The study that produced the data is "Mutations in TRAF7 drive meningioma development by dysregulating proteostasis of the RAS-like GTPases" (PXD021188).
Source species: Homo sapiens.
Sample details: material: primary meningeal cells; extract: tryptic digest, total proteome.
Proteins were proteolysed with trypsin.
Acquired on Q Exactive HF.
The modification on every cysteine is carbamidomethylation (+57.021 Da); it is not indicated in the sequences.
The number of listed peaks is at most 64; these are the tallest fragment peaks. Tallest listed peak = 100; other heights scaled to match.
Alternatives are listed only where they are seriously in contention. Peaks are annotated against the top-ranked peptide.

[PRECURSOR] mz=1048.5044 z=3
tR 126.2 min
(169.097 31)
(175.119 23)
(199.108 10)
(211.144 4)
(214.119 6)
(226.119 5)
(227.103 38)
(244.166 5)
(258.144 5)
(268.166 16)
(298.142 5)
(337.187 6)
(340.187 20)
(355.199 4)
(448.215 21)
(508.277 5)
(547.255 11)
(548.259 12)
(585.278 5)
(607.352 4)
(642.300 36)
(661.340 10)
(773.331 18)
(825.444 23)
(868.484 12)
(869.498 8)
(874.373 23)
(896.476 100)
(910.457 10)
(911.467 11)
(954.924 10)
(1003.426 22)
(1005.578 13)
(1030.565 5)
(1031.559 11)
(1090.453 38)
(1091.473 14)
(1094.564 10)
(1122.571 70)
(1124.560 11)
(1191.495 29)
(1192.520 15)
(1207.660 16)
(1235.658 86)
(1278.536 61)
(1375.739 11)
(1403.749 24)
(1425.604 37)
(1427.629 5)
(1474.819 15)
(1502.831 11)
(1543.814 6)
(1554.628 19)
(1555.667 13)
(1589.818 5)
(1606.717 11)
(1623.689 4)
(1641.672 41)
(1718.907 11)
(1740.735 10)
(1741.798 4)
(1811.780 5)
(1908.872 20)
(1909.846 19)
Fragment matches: 175.119 y(1) +R; 448.215 y(4) +SAD; 585.278 y(5) +H; 642.300 y(6) +G; 773.331 y(7) +M; 874.373 y(8) +T; 1003.426 y(9) +E; 1090.453 y(10) +S; 1191.495 y(11) +T; 1278.536 y(12) +S; 1425.604 y(13) +F; 1554.628 y(14) +E; 1641.672 y(15) +S; 1740.735 y(16) +V; 1811.780 y(17) +A; 1908.872 y(18) +P; 954.924 y(18)(2+); 825.444 b(6); 896.476 b(7) +A; 1122.571 b(9) +PE; 1235.658 b(10) +L; 1403.749 b(12) +PA; 1502.831 b(13) +V; 1589.818 b(14) +S; 1718.907 b(15) +E; 1623.689 y(15)-H2O; 548.259 b(4)-NH3; 868.484 a(7); 1207.660 a(10); 1474.819 a(13); 169.097 int AP; 199.108 int PE-CO; 211.144 int LP; 227.103 int PE; 258.144 int AVS; 268.166 int PAV; 298.142 int APE; 340.187 int PEL; 355.199 int PAVS; 508.277 int PELPA
Proposed sequence: FRFNFLAPELPAVSEFSTSETMGHSADR (confidence 0.99)
Formula: C140H207N37O44S
Monoisotopic mass: 3142.4818 Da
Share of listed intensity explained: 81%
Cleavages seen: 19 of 27
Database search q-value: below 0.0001
Protein: Trifunctional enzyme subunit beta, mitochondrial (HADHB, P55084)
Protein positions: 202-229
Observed mass: 3142.491 Da